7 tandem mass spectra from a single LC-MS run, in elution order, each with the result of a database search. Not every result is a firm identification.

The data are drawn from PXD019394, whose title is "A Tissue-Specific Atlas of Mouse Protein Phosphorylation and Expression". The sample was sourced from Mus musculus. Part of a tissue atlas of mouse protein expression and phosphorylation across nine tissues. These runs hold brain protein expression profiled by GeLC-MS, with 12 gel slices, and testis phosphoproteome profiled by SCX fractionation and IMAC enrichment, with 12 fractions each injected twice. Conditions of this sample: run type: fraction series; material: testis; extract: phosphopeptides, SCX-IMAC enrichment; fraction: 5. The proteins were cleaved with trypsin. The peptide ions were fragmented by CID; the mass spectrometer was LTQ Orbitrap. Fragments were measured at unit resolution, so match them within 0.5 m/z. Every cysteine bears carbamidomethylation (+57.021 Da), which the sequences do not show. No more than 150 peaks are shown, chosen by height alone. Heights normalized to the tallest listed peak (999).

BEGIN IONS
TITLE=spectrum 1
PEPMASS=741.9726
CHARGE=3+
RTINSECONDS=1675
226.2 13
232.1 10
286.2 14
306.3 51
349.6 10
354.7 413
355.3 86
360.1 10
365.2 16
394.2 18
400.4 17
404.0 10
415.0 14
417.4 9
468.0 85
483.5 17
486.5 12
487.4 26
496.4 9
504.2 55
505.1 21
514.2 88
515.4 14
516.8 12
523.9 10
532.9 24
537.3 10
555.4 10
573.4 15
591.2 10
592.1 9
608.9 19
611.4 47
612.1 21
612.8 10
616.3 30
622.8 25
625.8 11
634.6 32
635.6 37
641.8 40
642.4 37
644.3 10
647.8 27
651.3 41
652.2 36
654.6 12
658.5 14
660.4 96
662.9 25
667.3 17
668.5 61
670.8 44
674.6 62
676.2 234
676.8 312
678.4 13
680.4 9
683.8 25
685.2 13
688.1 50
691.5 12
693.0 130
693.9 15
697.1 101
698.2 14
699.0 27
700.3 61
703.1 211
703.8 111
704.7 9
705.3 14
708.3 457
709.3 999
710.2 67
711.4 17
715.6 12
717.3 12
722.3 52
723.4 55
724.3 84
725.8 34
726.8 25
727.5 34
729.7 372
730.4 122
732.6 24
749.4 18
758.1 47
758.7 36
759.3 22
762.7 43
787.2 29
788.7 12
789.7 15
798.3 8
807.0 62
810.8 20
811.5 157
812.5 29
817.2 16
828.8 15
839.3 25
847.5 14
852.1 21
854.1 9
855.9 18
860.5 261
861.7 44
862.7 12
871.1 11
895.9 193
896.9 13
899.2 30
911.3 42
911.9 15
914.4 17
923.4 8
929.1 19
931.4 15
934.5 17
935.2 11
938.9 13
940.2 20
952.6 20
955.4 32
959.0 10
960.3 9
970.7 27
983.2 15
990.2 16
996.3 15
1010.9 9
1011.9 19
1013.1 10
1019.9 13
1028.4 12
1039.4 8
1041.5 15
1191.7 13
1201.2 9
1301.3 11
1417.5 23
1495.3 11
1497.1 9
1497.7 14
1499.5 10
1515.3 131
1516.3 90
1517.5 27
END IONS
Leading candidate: DSTEAPKPES(+79.97)S(+79.97)PEPPPGQGR at M+1
Reliability: very high
Alternative assignments: -
Monoisotopic mass: 2221.8930 Da
Precursor neutral mass: 2222.896 Da (M+1 peak)
Fragment ions: y5 = 514.2, y6 = 611.4, y6 2+ = 306.3, y7 = 708.3, y7 2+ = 354.7, y9 2+ = 468.0, y15 2+ = 860.5, y16 2+ = 895.9, b5 = 504.2, b9 = 955.4, b13 = 1515.3, y14-H3PO4 2+ = 762.7, y15-H3PO4 2+ = 811.5, y17-H3PO4 2+ = 911.3, b13-H3PO4 = 1417.5, p-H3PO4 3+ = 709.3, b5 isotope = 505.1, y5 isotope = 515.4, b13 isotope = 1516.3

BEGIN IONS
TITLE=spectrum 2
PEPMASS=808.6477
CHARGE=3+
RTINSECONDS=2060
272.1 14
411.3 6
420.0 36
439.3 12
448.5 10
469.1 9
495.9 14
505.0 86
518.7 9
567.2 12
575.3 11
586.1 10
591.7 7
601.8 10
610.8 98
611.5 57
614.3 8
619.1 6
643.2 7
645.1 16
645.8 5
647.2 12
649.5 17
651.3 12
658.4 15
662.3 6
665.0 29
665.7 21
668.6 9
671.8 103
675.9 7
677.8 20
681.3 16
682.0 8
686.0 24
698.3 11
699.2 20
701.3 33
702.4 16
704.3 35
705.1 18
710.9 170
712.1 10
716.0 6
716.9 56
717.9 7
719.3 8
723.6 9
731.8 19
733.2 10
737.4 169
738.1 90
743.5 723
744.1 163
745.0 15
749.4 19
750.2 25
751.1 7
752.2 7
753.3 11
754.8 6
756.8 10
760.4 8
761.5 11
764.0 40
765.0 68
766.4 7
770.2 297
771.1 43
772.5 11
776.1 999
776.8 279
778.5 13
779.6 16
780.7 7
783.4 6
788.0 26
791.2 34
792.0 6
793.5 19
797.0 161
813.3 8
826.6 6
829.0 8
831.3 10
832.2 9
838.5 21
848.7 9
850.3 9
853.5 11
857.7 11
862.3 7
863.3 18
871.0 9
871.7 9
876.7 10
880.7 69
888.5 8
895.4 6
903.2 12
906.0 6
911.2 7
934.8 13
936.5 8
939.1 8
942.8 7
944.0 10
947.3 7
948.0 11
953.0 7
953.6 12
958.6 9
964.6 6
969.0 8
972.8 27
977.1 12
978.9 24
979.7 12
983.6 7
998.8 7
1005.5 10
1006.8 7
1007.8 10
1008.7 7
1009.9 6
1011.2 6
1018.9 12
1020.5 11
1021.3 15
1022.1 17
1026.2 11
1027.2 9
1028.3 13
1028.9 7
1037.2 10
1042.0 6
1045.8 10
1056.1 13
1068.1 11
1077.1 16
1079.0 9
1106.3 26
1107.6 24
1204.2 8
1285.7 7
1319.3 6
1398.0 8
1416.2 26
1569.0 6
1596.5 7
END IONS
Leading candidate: TNS(+79.97)S(+79.97)DSERS(+79.97)PDLGHSTQIPR
Reliability: low
Alternative assignments: TNS(+79.97)S(+79.97)DS(+79.97)ERSPDLGHSTQIPR [very low]; T(+79.97)NSS(+79.97)DSERS(+79.97)PDLGHSTQIPR [very low]; T(+79.97)NSS(+79.97)DS(+79.97)ERSPDLGHSTQIPR [very low]
The peaks do not settle the modification site.
Precursor neutral mass: 2422.921 Da
Fragment ions (best match): y6 = 701.3, y7 = 838.5, y9 2+ = 505.0, y11 2+ = 610.8, y15 2+ = 880.7, y18 3+ = 737.4, b5 = 665.0, b11 = 1416.2, b12 2+ = 765.0, y14-H3PO4 2+ = 788.0, y17-H3PO4 2+ = 972.8, y18-H3PO4 3+ = 704.3, b9-H3PO4 = 1106.3, p-H3PO4 3+ = 776.1, y6 isotope = 702.4

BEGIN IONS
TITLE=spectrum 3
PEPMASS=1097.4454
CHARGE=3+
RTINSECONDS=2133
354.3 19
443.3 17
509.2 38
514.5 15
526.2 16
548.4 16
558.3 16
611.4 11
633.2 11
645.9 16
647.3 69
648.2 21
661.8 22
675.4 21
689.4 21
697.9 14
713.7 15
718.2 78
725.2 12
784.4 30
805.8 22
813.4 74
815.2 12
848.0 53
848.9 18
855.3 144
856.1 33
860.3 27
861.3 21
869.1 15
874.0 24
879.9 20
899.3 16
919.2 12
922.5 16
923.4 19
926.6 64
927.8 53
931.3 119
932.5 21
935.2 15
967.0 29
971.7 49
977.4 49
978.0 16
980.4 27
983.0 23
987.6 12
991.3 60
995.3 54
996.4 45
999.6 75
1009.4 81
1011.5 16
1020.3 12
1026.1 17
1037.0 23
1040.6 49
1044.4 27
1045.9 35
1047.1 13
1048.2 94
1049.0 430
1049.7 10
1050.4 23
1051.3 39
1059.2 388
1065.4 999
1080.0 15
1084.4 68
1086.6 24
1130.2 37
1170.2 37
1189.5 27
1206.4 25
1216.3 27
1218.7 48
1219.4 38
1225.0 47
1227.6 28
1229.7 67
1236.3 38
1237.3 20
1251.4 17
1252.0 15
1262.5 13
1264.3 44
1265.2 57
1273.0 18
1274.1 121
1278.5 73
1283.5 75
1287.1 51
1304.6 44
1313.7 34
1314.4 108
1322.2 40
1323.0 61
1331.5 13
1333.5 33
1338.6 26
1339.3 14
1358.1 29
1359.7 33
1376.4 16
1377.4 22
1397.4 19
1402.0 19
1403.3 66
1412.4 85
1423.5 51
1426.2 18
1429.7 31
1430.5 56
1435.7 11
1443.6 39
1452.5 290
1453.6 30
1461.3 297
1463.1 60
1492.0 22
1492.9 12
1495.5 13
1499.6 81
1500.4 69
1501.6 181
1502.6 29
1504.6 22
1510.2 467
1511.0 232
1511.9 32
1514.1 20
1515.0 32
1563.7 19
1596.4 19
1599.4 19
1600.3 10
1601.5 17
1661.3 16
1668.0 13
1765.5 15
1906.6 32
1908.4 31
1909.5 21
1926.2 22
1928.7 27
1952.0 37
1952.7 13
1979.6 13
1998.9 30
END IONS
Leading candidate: AAKPCPTEAS(+79.97)PPAAS(+79.97)PSGDSS(+79.97)PPATAPYDPR
Reliability: moderate
Alternative assignments: AAKPCPTEAS(+79.97)PPAAS(+79.97)PSGDS(+79.97)SPPATAPYDPR [very low]
The peaks do not settle the modification site.
Protein: Zinc finger CCCH domain-containing protein 4 (Zc3h4, Q6ZPZ3)
Precursor neutral mass: 3289.314 Da
Fragment ions (best match): y5 = 647.3, y6 = 718.2, y10 = 1084.4, y12 = 1338.6, y17 2+ = 931.3, b8 = 855.3, b14 = 1429.7, b25 2+ = 1287.1, b28 2+ = 1452.5, b29 2+ = 1510.2, y15-H3PO4 = 1499.6, b10-H3PO4 = 995.3, b12-H3PO4 = 1189.5, b26-NH3 2+ = 1314.4, b27-H3PO4 2+ = 1322.2, b14-NH3 or y14-H3PO4 = 1412.4, b29-H3PO4 2+ or y28-H3PO4 2+ = 1461.3, y5 isotope = 648.2

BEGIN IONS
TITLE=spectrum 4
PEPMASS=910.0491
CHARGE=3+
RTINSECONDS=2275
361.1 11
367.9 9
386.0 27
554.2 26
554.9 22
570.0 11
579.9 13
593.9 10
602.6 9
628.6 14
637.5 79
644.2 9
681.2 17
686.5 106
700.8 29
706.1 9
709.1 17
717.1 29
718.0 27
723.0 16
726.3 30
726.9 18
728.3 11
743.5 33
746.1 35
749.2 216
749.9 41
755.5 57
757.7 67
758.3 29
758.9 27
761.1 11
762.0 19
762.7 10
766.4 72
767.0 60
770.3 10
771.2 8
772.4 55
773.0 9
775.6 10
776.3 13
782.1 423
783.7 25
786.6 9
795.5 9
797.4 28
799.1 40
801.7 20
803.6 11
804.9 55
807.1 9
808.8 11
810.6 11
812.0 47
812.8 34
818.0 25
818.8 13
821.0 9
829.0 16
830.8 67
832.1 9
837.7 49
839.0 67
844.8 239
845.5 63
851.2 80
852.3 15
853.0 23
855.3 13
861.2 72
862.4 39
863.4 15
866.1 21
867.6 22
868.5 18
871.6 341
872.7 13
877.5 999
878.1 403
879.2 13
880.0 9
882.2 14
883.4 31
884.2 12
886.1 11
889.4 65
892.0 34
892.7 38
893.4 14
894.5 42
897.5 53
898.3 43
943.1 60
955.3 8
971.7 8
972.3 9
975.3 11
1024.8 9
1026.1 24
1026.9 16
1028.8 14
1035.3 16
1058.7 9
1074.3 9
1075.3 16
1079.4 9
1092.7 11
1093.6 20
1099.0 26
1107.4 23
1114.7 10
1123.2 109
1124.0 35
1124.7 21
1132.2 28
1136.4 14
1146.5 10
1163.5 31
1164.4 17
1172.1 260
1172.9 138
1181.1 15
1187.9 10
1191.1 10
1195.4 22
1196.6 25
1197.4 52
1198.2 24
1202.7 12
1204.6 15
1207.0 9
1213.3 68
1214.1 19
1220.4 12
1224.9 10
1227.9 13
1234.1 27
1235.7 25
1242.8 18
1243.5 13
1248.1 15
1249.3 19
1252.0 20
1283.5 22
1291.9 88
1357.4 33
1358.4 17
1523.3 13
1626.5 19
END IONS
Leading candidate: MSS(+79.97)PPPS(+79.97)PQKCPS(+79.97)PISEHNGLIK
Reliability: moderate
Alternative assignments: MS(+79.97)SPPPS(+79.97)PQKCPS(+79.97)PISEHNGLIK [very low]
The peaks do not settle the modification site.
Protein: Fibronectin type-III domain-containing protein 3A (Fndc3a, Q8BX90)
Precursor neutral mass: 2727.125 Da
Fragment ions (best match): y8 = 897.5, y12 2+ = 686.5, y13 2+ = 766.4, y16 2+ = 943.1, y20 2+ = 1172.1, y20 3+ = 782.1, b3 = 386.0, b10 = 1197.4, b11 = 1357.4, b22 2+ = 1291.9, y12-H3PO4 2+ = 637.5, y15-H3PO4 2+ = 845.5, y18-H3PO4 2+ = 1026.1, y20-H3PO4 2+ = 1123.2, b15-H3PO4 2+ = 867.6, y20-H3PO4 3+ or y19 3+ = 749.2, b14-NH3 2+ or b14-H2O 2+ = 851.2, p-H3PO4 3+ = 877.5, b10 isotope = 1198.2, b11 isotope = 1358.4

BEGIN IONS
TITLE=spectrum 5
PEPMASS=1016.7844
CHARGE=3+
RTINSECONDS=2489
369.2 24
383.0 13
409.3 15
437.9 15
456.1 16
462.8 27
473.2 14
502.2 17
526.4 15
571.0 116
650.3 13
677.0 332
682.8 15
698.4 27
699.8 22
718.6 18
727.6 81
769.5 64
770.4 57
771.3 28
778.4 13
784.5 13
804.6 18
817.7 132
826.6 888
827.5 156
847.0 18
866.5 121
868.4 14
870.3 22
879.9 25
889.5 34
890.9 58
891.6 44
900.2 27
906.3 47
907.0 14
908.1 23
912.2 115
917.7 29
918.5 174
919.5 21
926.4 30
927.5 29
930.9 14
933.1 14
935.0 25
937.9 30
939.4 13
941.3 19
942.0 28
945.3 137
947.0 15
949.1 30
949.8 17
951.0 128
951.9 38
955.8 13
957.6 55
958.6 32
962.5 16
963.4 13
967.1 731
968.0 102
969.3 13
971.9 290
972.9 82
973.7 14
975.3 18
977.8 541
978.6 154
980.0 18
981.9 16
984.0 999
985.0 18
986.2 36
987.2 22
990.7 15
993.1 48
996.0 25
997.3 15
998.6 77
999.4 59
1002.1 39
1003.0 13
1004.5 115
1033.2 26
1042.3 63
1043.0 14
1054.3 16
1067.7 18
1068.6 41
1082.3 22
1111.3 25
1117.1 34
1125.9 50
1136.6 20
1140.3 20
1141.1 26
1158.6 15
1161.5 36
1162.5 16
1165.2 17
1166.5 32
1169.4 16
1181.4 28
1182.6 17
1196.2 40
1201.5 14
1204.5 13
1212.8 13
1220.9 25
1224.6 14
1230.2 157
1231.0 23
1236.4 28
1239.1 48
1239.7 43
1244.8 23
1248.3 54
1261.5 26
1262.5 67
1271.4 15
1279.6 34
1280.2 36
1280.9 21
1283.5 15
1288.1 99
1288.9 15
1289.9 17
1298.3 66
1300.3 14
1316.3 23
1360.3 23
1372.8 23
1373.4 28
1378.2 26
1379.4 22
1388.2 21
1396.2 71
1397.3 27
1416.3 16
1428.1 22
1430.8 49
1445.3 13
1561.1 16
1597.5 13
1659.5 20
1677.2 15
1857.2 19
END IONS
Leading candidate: TNSGISSAS(+79.97)GGS(+79.97)TEPTTPDSERPAQALLR at M+1
Reliability: very low
Alternative assignments: TNSGIS(+79.97)SASGGS(+79.97)TEPTTPDSERPAQALLR at M+1 [very low]; TNSGISS(+79.97)ASGGS(+79.97)TEPTTPDSERPAQALLR at M+1 [very low]
The peaks do not settle the modification site.
Precursor neutral mass: 3047.331 Da (M+1 peak)
Fragment ions (best match): y10 2+ = 571.0, y12 2+ = 677.0, y13 2+ = 727.6, y15 2+ = 826.6, y24 2+ = 1288.1, b12 = 1166.5, y15-H2O 2+ = 817.7, y19-H3PO4 2+ = 1004.5, y20-H3PO4 2+ = 1033.2, y24-H3PO4 2+ = 1239.1, y27-H3PO4 3+ = 912.2, b15-H3PO4 2+ = 698.4, b20-H3PO4 2+ = 949.1, b28-H3PO4 2+ = 1388.2, p-H3PO4 3+ = 984.0

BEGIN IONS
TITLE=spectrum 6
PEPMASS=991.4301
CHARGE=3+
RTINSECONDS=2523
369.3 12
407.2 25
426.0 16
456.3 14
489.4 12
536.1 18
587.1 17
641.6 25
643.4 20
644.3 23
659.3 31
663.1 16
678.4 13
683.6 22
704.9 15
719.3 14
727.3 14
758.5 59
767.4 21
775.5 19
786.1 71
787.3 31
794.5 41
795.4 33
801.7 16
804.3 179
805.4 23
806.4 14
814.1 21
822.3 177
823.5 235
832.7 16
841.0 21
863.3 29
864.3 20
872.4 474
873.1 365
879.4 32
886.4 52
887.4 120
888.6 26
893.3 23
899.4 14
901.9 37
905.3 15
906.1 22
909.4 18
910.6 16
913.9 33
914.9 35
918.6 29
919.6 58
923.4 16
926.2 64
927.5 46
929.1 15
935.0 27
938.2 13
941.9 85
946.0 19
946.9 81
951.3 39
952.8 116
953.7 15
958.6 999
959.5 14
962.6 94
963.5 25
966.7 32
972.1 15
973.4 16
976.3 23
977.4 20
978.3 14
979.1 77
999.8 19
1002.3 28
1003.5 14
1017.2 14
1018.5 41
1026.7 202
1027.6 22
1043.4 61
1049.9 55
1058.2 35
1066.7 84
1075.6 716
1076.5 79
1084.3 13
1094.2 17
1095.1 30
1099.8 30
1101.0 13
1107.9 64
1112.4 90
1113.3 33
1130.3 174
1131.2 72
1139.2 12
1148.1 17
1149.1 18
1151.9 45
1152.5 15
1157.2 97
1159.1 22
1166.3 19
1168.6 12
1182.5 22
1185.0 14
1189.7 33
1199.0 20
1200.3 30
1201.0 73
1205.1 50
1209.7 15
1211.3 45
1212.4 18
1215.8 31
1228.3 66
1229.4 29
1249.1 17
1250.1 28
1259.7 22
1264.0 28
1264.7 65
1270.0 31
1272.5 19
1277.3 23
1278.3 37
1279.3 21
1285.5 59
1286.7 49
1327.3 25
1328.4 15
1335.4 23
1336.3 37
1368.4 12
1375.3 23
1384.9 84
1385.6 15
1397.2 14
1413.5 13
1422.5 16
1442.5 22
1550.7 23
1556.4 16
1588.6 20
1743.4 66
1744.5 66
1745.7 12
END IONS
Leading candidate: EAQDKSYPQT(+79.97)PPPS(+79.97)PSVDEPNMLVGK at M+1
Reliability: low
Alternative assignments: EAQDKSYPQ(+0.98)T(+79.97)PPPSPS(+79.97)VDEPNMLVGK [low]
Protein: Vacuolar protein sorting 13D (Vps13d, B1ART2)
Precursor neutral mass: 2971.268 Da (M+1 peak)
Fragment ions (best match): y8 = 887.4, y9 = 1002.3, y12 = 1285.5, y16 2+ = 872.4, y17 2+ = 962.6, y19 2+ = 1075.6, y20 2+ = 1157.2, y22 2+ = 1264.7, b6 = 659.3, b7 = 822.3, b10 = 1228.3, b24 2+ = 1384.9, y6-NH3 = 644.3, y17-H3PO4 2+ = 913.9, b7-H2O = 804.3, b10-H3PO4 = 1130.3, b14-H3PO4 = 1588.6, y16-H3PO4 2+ or y15 2+ = 823.5, y18 2+ or y19-H3PO4 2+ = 1026.7, y19-H2O 2+ or y19-NH3 2+ = 1066.7, p-H3PO4 3+ = 958.6, b7-H2O isotope = 805.4, y9 isotope = 1003.5, b10-H3PO4 isotope = 1131.2

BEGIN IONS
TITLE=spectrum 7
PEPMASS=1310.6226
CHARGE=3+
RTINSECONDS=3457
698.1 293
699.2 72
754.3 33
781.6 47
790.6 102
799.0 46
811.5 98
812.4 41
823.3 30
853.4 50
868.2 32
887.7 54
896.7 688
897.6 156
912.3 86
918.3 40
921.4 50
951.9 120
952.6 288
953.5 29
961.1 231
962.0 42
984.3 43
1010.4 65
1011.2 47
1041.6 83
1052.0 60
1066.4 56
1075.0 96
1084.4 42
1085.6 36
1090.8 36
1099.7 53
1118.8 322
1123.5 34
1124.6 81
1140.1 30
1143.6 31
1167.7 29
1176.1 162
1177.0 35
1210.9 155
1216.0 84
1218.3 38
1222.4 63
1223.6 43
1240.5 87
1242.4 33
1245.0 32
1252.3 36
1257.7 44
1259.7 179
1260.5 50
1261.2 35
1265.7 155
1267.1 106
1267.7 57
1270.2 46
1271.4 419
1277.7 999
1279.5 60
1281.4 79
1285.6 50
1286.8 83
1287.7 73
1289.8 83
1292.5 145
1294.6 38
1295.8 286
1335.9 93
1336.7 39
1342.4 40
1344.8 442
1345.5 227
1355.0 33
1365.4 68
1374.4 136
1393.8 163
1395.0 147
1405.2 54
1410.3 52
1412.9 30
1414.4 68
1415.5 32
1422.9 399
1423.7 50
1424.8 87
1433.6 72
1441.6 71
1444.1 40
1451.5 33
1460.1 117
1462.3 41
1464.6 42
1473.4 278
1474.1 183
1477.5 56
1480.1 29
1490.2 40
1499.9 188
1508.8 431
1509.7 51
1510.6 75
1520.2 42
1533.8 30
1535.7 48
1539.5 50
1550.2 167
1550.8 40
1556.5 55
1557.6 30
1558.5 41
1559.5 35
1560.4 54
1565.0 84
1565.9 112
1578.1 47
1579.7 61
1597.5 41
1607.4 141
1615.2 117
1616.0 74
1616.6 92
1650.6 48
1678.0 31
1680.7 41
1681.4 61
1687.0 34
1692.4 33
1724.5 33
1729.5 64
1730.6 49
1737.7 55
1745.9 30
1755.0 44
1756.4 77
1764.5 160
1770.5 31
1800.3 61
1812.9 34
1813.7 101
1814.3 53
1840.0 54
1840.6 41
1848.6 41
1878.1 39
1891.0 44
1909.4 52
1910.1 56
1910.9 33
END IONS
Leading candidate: LQDISELLATGVGLS(+79.97)DSEVEPDGEHNTTELPQAVAGR at M+2
Reliability: high
Alternative assignments: -
Monoisotopic mass: 3926.8423 Da
Protein: Suppressor of SWI4 1 homolog (Ppan, Q91YU8)
Precursor neutral mass: 3928.846 Da (M+2 peak)
Fragment ions: y8 = 811.5, y10 = 1041.6, y15 = 1579.7, y15 2+ = 790.6, y18 2+ = 961.1, y20 2+ = 1075.0, y21 2+ = 1118.8, y22 2+ = 1176.1, y23 2+ = 1259.7, y27 2+ = 1422.9, y28 2+ = 1473.4, y29 2+ = 1508.8, y30 2+ = 1565.0, b34 2+ = 1813.7, y23-H3PO4 2+ = 1210.9, y24-H3PO4 2+ = 1267.1, y25-H3PO4 2+ = 1295.8, y29-H2O 2+ = 1499.9, b29-H2O 2+ = 1550.2, b31-H3PO4 2+ = 1615.2, y17 2+ or y25 3+ = 896.7, y25 2+ or b26-H3PO4 2+ = 1344.8, y13 or b26 2+ = 1393.8, p-H3PO4 3+ = 1277.7, y8 isotope = 812.4